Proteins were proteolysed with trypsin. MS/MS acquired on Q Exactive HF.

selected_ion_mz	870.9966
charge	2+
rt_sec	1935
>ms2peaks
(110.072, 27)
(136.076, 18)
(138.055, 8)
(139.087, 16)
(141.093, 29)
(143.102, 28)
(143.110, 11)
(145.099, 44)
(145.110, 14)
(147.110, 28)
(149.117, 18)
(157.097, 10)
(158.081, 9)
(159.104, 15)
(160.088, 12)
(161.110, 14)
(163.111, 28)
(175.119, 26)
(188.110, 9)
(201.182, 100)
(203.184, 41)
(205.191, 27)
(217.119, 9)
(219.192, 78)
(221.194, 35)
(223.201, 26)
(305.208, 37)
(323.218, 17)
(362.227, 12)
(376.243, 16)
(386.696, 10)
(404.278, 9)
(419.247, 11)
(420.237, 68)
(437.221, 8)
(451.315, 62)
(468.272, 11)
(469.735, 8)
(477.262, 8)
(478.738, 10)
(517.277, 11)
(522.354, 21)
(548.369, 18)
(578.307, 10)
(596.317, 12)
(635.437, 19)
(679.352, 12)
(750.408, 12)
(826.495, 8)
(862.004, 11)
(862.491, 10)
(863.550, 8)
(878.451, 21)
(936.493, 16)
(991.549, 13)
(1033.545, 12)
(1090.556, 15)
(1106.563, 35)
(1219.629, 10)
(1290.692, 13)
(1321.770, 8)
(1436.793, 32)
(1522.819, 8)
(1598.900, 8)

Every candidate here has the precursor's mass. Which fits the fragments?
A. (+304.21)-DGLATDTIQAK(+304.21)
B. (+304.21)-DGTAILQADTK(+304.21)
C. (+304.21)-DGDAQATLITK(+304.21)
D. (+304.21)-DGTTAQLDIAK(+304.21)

D, that is, (+304.21)-DGTTAQLDIAK(+304.21). Matched b and y ions per candidate: 7 for A, 6 for B, 5 for C and 15 for D.

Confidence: confident
Identified fragments: b1 at 420.237 | y1 at 451.315 | b8 at 1106.563 | b6 at 878.451 | y2 at 522.354 | y3 at 635.437 | b10 at 1290.692 | b7 at 991.549 | b5 at 750.408 | b4 at 679.352 | p-H2O++ at 862.004 | b9 at 1219.629 | p-NH3++ at 862.491 | b3 at 578.307 | b2 at 477.262 | y10 at 1321.770 | y5 at 863.550